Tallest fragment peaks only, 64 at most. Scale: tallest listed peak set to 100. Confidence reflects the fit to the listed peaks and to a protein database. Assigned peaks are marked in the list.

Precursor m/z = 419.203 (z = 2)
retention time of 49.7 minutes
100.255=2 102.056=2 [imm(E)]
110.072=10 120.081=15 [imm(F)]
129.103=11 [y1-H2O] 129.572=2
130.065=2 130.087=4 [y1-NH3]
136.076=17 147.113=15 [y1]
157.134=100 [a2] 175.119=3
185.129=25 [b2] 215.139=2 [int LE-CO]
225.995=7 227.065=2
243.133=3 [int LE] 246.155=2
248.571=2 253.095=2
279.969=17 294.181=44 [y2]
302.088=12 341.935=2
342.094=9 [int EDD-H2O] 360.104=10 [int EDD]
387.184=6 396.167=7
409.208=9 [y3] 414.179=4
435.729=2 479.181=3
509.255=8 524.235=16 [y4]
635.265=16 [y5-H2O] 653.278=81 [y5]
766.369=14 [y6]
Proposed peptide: ALEDDFK
Reliability: very high
Modifications: none; Chemical formula: C37H56N8O14; Theoretical neutral mass: 836.3916 Da; Precursor neutral mass: 836.391 Da

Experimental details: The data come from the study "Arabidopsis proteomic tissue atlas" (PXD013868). Taxon: Arabidopsis thaliana. Atlas of the proteome and phosphoproteome of 30 tissues of Arabidopsis thaliana Col-0, with protein complex profiling by size-exclusion chromatography in leaf, flower and root, and a seed protein chase experiment with cycloheximide or MG132 over 8 to 24 h. Each sample was deeply fractionated offline, so runs are fractions of samples. Protein digestion was performed with trypsin. The instrument was Q Exactive HF, and the fragmentation method was HCD.